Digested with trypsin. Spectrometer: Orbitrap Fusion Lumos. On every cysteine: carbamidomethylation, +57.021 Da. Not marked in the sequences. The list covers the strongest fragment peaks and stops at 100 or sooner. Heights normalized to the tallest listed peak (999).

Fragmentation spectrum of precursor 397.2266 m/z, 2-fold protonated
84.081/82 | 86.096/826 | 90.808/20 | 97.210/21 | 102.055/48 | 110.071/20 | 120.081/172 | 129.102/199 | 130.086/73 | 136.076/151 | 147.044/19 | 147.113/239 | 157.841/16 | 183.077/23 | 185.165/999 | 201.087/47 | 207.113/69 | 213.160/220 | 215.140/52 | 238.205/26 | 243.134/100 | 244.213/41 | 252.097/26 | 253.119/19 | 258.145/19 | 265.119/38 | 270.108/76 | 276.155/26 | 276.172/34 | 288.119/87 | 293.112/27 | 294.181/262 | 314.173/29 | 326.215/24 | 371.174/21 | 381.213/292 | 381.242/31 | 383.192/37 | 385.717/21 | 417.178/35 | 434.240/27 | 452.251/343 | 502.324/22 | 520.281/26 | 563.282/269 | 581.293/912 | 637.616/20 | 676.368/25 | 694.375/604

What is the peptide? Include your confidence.
VLEASFK (secure)

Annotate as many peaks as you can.
mz,ion
84.081,imm(K-NH3)
86.096,imm(L/I)
102.055,imm(E)
120.081,imm(F)
129.102,y1-H2O
130.086,y1-NH3
147.113,y1
183.077,internal EA-H2O
185.165,a2
201.087,internal EA
213.160,b2
215.140,internal LE-CO
243.134,internal LE
270.108,internal EAS-H2O
276.172,y2-H2O
288.119,internal EAS
294.181,y2
314.173,internal LEA
381.213,y3
434.240,y4-H2O
452.251,y4
563.282,y5-H2O
581.293,y5
676.368,y6-H2O
694.375,y6

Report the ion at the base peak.
The m/z 185.165 peak is a2, meaning the first 2 residues (VL), charge 1+, minus CO.